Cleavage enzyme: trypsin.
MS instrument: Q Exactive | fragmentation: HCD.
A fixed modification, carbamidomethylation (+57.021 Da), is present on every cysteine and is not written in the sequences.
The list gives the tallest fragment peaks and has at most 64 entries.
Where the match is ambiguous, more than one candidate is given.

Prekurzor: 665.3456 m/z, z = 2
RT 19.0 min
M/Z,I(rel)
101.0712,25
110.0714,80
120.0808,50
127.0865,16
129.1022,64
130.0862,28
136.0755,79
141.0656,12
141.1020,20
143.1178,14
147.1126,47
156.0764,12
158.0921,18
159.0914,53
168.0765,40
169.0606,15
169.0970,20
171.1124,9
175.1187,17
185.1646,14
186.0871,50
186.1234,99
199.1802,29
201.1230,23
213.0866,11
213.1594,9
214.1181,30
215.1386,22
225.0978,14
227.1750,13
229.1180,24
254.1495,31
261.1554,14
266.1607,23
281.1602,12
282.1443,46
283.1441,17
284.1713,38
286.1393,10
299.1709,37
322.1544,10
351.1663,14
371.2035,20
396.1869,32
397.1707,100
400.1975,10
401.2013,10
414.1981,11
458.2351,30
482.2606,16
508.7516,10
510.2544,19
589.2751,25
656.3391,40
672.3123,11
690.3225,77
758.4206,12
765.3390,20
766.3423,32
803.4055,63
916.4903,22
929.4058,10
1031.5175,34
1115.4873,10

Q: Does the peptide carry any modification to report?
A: Negative.

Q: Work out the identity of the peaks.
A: {"147.1126": "y1", "284.1713": "y2", "371.2035": "y3", "458.2351": "y4", "589.2751": "y5", "690.3225": "y6", "803.4055": "y7", "916.4903": "y8", "1031.5175": "y9", "186.0871": "b2", "299.1709": "b3", "414.1981": "b4", "129.1022": "y1-H2O", "130.0862": "y1-NH3", "266.1607": "y2-H2O", "672.3123": "y6-H2O", "168.0765": "b2-H2O", "169.0606": "b2-NH3", "281.1602": "b3-H2O", "282.1443": "b3-NH3", "396.1869": "b4-H2O", "397.1707": "b4-NH3", "510.2544": "b5-NH3", "101.0712": "a1", "158.0921": "a2", "656.3391": "parent-H2O++", "143.1178": "internal GI-CO", "171.1124": "internal GI", "199.1802": "internal LL-CO", "201.1230": "internal ID-CO", "215.1386": "internal LT", "225.0978": "internal SH", "227.1750": "internal LL", "229.1180": "internal ID", "286.1393": "internal GID", "110.0714": "H immonium"}

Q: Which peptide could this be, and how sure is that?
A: {"QGIDLLTMSSHK": "firm, 99%"}

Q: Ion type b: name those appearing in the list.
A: b2, b3 and b4.

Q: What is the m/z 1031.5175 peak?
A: The signal at m/z 1031.5175 is annotated y9: the last 9 residues (DLLTMSSHK), charge 1+.

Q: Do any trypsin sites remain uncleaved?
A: The peptide contains none.